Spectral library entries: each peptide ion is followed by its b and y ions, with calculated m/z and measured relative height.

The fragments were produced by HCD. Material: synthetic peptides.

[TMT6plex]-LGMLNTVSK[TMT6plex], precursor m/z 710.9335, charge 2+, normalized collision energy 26
343.254 65 b1
376.276 39 y1
400.276 25 b2
463.308 63 y2
531.316 55 b3
562.376 26 y3
644.400 41 b4
663.424 26 y4
758.443 28 b5
777.467 64 y5
859.491 28 b6
890.551 42 y6
958.559 37 b7
1021.591 14 y7
1045.591 16 b8
1078.613 100 y8

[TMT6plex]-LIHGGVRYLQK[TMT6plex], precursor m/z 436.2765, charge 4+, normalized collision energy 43
297.202 6 b3^2
321.541 3 b7^3
325.713 5 b4^2
343.254 100 b1
354.224 9 b5^2
376.276 20 y1
403.758 2 b6^2
429.589 4 y9^3
456.338 54 b2
468.795 1 y5^2
481.809 4 b7^2
504.334 14 y2
518.329 2 y6^2
546.840 6 y7^2
575.351 36 y8^2
593.397 2 b3
617.418 6 y3
643.880 4 y9^2
780.482 5 y4

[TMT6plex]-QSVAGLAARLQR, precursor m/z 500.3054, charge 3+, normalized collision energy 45
175.119 100 y1
303.178 9 y2
358.229 32 b1
416.262 14 y3
445.261 54 b2
478.293 4 y9^2
527.828 4 y10^2
542.327 4 b9^2
544.329 31 b3
571.344 5 y11^2
615.366 19 b4
643.400 3 y5
672.388 53 b5
714.437 3 y6
785.472 9 b6
856.509 3 b7
884.542 7 y8
955.580 7 y9

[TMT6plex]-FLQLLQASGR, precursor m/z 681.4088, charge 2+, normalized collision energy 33
175.119 40 y1
232.140 12 y2
319.172 13 y3
377.239 100 b1
390.210 21 y4
490.323 40 b2
518.268 16 y5
618.381 41 b3
631.352 22 y6
731.465 36 b4
744.436 18 y7
844.549 21 b5
872.495 20 y8
972.608 13 b6
985.579 29 y9
1043.645 8 b7
1130.677 3 b8
1187.699 3 b9

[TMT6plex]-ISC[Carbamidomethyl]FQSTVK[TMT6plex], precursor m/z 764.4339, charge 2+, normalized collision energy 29
343.254 100 b1
376.276 81 y1
430.286 23 b2
475.344 19 y2
576.392 18 y3
590.317 25 b3
663.424 43 y4
737.385 28 b4
791.482 28 y5
865.444 31 b5
938.551 32 y6
952.476 13 b6
1053.524 26 b7
1098.582 25 y7
1152.592 42 b8
1185.614 99 y8